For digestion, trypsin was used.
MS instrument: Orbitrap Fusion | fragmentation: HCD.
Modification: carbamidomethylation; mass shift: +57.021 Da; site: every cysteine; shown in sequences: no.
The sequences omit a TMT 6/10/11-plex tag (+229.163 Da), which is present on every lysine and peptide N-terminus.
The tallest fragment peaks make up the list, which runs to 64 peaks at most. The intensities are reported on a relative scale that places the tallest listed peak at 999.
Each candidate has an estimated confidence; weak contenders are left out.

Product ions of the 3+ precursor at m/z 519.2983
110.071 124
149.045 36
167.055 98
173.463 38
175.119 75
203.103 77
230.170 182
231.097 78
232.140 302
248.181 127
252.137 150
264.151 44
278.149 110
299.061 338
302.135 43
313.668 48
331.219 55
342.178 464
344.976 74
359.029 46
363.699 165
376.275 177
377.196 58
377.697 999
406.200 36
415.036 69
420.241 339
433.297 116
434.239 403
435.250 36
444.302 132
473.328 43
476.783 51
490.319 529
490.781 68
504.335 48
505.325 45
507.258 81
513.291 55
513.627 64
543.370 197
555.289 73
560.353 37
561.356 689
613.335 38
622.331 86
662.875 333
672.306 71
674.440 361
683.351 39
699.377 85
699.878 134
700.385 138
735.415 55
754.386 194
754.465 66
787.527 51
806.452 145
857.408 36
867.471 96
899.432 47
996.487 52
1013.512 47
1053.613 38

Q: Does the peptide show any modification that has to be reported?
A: Nope.

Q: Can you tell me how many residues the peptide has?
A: Number of residues: 13.

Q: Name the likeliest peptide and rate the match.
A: TIVPGGLADRDGR, confident, 99%

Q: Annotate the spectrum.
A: y1+ (175.119) | y2+ (232.140) | y4++ (252.137) | y10+ (1013.512) | y10++ (507.258) | y12++ (613.335) | b1+ (331.219) | b2+ (444.302) | b3+ (543.370) | b6+ (754.465) | b9+ (1053.613) | b11++ (662.875) | y6-NH3+ (672.306) | y9-NH3+ (899.432) | y10-NH3+ (996.487) | parent-H2O+++ (513.291) | intact tag (230.170) | parent-H2O+++ M+1 (513.627)

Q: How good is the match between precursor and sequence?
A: The error is +3.2 ppm, given a calculated m/z of 519.2966.

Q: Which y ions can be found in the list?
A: y1, y2, y4, y10 and y12.